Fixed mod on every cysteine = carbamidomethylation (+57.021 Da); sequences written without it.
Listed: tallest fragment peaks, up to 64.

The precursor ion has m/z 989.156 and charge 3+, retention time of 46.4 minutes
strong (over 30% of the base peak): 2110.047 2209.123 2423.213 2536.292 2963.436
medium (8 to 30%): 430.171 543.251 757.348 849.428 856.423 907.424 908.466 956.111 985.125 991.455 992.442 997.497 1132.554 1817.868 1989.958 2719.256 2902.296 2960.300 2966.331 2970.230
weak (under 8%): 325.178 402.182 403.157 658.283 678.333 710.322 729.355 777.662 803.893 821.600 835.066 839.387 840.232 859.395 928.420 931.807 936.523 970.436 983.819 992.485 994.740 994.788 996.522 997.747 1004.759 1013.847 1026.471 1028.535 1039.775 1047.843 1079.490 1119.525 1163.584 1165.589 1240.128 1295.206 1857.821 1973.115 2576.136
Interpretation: GDAWIDVVNPATEAVISRIPDGQAEDAR (60%) or none of these (40%)
Annotated peaks:
- 430.171: b(4)
- 543.251: b(5)
- 658.283: b(6)
- 729.355: a(7)
- 757.348: b(7)
- 856.423: b(8)
- 931.807: y(26) 3+
- 2110.047: y(20)
- 2209.123: y(21)
- 2423.213: y(23)
- 2536.292: y(24)

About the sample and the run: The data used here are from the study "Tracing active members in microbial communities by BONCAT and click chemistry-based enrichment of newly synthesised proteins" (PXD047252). Species in the dataset: Saccharomyces cerevisiae and Escherichia coli str. K-12 substr. W3110. The proteins were cleaved with trypsin. Data were collected on Bruker Daltonics timsTOF series.